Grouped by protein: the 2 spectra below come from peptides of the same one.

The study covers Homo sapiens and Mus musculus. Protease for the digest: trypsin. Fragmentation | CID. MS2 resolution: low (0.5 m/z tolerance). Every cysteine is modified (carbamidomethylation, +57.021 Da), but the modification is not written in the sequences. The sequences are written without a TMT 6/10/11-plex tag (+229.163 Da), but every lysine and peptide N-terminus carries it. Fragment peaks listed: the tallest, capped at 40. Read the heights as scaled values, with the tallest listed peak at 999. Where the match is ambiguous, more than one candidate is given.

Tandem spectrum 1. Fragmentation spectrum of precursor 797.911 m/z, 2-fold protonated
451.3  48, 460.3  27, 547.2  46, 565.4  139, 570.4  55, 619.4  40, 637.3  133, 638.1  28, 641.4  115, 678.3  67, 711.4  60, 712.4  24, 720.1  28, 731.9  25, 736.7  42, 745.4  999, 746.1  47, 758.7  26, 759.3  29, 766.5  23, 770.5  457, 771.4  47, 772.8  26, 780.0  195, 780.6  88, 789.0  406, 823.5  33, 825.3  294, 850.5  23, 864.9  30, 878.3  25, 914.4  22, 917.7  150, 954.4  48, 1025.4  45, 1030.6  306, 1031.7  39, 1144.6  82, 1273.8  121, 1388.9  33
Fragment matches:
- y4, 451.3
- y5, 565.4
- y6, 678.3
- y7, 825.3
- y8, 954.4
- y9, 1025.4
- b3, 570.4
- b4, 641.4
- b5, 770.5
- b6, 917.7
- b7, 1030.6
- b8, 1144.6
- b9, 1273.8
- b10, 1388.9
- y5-18, 547.2
- p-18^2, 789.0
- b5 isotope, 771.4
- b7 isotope, 1031.7
What it could be:
#1 LNLAEFLNEDTS (99%)

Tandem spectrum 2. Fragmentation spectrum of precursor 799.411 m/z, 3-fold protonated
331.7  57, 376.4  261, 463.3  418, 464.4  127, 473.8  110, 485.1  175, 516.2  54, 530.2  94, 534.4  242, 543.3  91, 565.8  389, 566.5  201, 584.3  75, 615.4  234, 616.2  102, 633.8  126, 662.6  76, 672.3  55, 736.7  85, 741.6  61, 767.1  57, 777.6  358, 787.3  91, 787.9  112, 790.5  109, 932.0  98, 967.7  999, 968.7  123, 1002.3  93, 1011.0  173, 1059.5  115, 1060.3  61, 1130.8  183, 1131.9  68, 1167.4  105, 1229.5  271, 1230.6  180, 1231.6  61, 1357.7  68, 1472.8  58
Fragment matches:
- y1, 376.4
- y2, 463.3
- y3, 534.4
- y4, 662.6
- y4^2, 331.7
- y5, 777.6
- y8, 1167.4
- y8^2, 584.3
- y9^2, 633.8
- b3, 543.3
- b4, 672.3
- b6^2, 473.8
- b7, 1059.5
- b8, 1130.8
- b8^2, 565.8
- b9, 1229.5
- b9^2, 615.4
- b10, 1357.7
- b11, 1472.8
- b11^2, 736.7
- b14^2, 932.0
- b15^2, 967.7
- y3-18, 516.2
- y2 isotope, 464.4
- b7 isotope, 1060.3
- b8 isotope, 1131.9
- b9 isotope, 1230.6
What it could be:
#1 EALENCIAVQDFDQASK (99%)

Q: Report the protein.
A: Non-SMC condensin I complex, subunit G (Ncapg, E9PWG6, Mus musculus).

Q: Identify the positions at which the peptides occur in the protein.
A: EALENCIAVQDFDQASK (502-518), LNLAEFLNEDTS (993-1004).

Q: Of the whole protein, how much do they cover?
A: 3% of the protein: 29 of 1004 residues.